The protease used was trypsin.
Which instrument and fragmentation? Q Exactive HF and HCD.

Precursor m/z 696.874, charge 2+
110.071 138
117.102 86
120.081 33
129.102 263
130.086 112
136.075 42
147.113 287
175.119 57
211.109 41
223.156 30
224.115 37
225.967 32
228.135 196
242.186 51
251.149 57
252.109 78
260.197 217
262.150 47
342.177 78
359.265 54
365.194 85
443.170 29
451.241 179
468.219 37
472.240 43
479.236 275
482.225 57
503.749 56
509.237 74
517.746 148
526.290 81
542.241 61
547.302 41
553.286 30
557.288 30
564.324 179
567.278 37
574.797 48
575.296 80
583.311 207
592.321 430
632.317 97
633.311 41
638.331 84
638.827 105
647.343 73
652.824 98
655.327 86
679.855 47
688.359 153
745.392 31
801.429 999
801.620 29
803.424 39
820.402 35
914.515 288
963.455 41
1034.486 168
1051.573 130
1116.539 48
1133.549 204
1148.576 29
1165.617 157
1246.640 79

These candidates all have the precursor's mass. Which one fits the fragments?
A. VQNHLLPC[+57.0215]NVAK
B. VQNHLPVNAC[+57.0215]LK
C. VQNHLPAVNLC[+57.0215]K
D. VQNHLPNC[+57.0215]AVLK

D, i.e. VQNHLPNC[+57.0215]AVLK.

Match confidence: confident
What each peak is:
110.071  imm. H
129.102  y1-H2O
130.086  y1-NH3
147.113  y1
211.109  b2-NH3
223.156  internal-HL-CO
224.115  internal-NH-CO
228.135  b2
242.186  y2-H2O
251.149  internal-HL
252.109  internal-NH
260.197  y2
342.177  b3
359.265  y3
365.194  internal-NHL
443.170  internal-PNC[+57.0215]A
451.241  a4
479.236  b4
482.225  b8^2+
509.237  b9-NH3^2+
517.746  b9^2+
526.290  y9^2+
542.241  internal-PNC[+57.0215]AV
564.324  a5
567.278  b10^2+
574.797  y10-NH3^2+
575.296  b5-NH3
583.311  y10^2+
592.321  b5
638.827  y11-NH3^2+
647.343  y11^2+
655.327  internal-PNC[+57.0215]AVL
688.359  precursor-NH3^2+
801.429  y7
803.424  b7
914.515  y8
963.455  b8
1034.486  b9
1051.573  y9
1133.549  b10
1165.617  y10
1246.640  b11